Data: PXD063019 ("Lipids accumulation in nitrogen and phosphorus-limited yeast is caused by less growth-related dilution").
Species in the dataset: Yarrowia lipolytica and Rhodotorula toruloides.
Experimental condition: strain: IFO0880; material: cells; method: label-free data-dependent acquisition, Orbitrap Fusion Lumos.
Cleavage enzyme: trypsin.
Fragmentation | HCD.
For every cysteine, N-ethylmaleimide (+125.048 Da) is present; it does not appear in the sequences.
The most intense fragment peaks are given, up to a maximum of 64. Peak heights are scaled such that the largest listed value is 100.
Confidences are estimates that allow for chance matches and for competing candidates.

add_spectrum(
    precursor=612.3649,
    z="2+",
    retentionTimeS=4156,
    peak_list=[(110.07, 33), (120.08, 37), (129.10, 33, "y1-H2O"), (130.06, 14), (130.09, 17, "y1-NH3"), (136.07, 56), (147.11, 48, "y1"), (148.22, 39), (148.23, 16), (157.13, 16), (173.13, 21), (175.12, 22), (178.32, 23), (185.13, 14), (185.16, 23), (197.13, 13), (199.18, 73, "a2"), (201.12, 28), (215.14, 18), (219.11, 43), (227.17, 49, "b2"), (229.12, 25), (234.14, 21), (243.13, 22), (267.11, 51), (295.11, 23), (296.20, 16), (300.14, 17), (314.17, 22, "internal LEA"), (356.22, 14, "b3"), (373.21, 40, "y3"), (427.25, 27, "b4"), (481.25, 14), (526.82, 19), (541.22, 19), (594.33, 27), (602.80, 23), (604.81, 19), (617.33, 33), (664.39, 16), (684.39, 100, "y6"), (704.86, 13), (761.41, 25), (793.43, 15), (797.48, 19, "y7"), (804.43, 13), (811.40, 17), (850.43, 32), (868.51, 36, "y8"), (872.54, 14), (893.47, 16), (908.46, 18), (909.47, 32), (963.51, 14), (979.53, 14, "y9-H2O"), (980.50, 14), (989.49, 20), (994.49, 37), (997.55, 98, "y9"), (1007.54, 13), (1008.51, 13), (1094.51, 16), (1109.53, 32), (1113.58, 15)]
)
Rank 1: ILEALPTLPEK
Estimated confidence: near certain, 99%
Chemical formula: C57H98N12O17 | Precursor error: -1.7 ppm | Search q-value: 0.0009